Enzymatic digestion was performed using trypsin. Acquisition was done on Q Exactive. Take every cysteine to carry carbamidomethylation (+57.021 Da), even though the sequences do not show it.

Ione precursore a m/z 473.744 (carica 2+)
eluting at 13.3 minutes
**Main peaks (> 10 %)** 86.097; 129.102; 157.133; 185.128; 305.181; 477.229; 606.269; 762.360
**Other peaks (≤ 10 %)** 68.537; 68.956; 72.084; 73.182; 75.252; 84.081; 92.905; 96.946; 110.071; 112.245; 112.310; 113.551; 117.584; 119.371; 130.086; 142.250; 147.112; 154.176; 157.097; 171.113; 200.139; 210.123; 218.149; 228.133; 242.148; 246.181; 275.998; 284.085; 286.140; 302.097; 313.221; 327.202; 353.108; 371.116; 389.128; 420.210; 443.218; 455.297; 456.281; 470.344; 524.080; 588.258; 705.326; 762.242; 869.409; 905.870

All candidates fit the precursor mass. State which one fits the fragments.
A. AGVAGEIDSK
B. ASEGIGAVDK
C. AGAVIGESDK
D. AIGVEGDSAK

Answer: D, AIGVEGDSAK. Series b and y, matched ions: 2 for A, 1 for B, 1 for C and 9 for D.

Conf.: 99%
Interpreted peaks: immonium K-NH3 at 84.081, immonium L/I at 86.097, y1-H2O at 129.102, y1-NH3 at 130.086, y1 at 147.112, GV internal at 157.097, a2 at 157.133, IG internal at 171.113, b2 at 185.128, y2-H2O at 200.139, y2 at 218.149, b3 at 242.148, EGD-H2O internal at 284.085, GVE internal at 286.140, EGD internal at 302.097, y3 at 305.181, EGDS internal at 389.128, y4 at 420.210, y5 at 477.229, y6-H2O at 588.258, y6 at 606.269, y8 at 762.360